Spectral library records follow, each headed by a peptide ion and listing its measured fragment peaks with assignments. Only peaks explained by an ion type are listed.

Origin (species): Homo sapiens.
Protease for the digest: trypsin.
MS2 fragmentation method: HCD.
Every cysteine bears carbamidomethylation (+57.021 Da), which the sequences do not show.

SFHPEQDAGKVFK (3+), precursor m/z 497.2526
<pre>
1. 120.081 / 173 <imm(F)>
2. 129.102 / 999 <y1-H2O>
3. 130.086 / 397 <y1-NH3>
4. 147.113 / 420 <y1>
5. 207.113 / 828 <a2>
6. 285.192 / 107 <GKV internal>
7. 289.687 / 107 <y5++>
8. 294.181 / 701 <y2>
9. 325.205 / 224 <y6++>
10. 354.156 / 644 <b3-H2O>
11. 356.229 / 200 <AGKV internal>
12. 372.167 / 761 <b3>
13. 372.188 / 90 <DAGK internal>
14. 393.250 / 285 <y3>
15. 470.187 / 298 <PEQD internal>
16. 559.794 / 233 <y10++>
17. 578.366 / 483 <y5>
18. 598.262 / 222 <b5>
19. 649.402 / 244 <y6>
20. 764.433 / 200 <y7>
21. 841.349 / 212 <b7>
22. 892.495 / 106 <y8>
23. 1021.540 / 125 <y9>
</pre>
Match probability: 99%

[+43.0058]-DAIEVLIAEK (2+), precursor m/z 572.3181
<pre>
1. 129.102 / 66 <y1-H2O>
2. 130.086 / 54 <y1-NH3>
3. 131.045 / 130 <a1>
4. 147.113 / 194 <y1>
5. 157.134 / 170 <AI-CO internal>
6. 159.040 / 198 <b1>
7. 185.129 / 114 <AI internal>
8. 199.180 / 56 <LI-CO internal>
9. 201.087 / 43 <AE internal>
10. 201.123 / 47 <EV-CO internal>
11. 202.082 / 94 <a2>
12. 211.108 / 24 <EV-H2O internal>
13. 212.067 / 79 <b2-H2O>
14. 213.160 / 82 <VL internal>
15. 215.139 / 94 <IE-CO internal>
16. 227.176 / 62 <LI internal>
17. 229.118 / 200 <EV internal>
18. 230.077 / 747 <b2>
19. 243.134 / 190 <IE internal>
20. 258.145 / 143 <y2-H2O>
21. 276.156 / 209 <y2>
22. 298.213 / 49 <LIA internal>
23. 314.171 / 129 <AIE internal>
24. 315.167 / 194 <a3>
25. 324.192 / 77 <IEV-H2O internal>
26. 325.150 / 44 <b3-H2O>
27. 326.244 / 62 <VLI internal>
28. 329.183 / 31 <y3-H2O>
29. 342.202 / 468 <IEV internal>
30. 343.161 / 371 <b3>
31. 347.193 / 678 <y3>
32. 397.281 / 51 <VLIA internal>
33. 413.239 / 153 <AIEV internal>
34. 427.255 / 61 <LIAE internal>
35. 454.193 / 26 <b4-H2O>
36. 455.287 / 186 <IEVL internal>
37. 460.277 / 465 <y4>
38. 472.204 / 320 <b4>
39. 672.429 / 494 <y6>
40. 684.356 / 43 <b6>
41. 783.462 / 159 <y7-H2O>
42. 801.472 / 999 <y7>
43. 914.556 / 144 <y8>
44. 985.595 / 64 <y9>
</pre>
Match probability: 99%